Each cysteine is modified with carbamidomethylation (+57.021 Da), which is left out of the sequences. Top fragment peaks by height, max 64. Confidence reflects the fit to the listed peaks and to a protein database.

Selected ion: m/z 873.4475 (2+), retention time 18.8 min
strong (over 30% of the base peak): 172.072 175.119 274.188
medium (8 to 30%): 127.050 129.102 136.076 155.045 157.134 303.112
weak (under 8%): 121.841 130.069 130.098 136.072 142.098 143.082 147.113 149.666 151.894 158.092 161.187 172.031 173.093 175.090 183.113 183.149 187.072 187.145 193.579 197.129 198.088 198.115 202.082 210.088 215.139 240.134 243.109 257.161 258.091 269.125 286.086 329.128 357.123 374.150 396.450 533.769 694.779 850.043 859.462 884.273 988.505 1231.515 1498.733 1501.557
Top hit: GNMAATIVEVNKEDVR - fairly confident, 90%
Chemical formula: C72H124N22O26S; Calculated mass: 1744.8778 Da; Intensity explained: 64%; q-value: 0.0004; Protein: RNA chaperone ProQ (proQ, A0AAW4AGL3); Order not fixed by the main ion series: G1-N2, A5-V8, V10-D14
Peaks accounted for: 143.082 (AA internal), 155.045 (b2-NH3+), 158.092 (y1-NH3+), 172.072 (b2+), 173.093 (AT internal), 175.119 (y1+), 187.145 (TI-CO internal), 197.129 (TI-H2O internal), 215.139 (TI internal), 257.161 (y2-NH3+), 274.188 (y2+), 286.086 (b3-NH3+), 303.112 (b3+), 357.123 (b4-NH3+), 374.150 (b4+), 859.462 (y7+), 988.505 (y8+)

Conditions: The sample originates from Vibrio anguillarum. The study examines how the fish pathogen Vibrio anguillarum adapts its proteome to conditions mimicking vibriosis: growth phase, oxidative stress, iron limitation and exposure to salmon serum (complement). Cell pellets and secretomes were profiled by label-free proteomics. Peptides were generated by digestion with trypsin. Note that the data were acquired on Q Exactive with HCD fragmentation.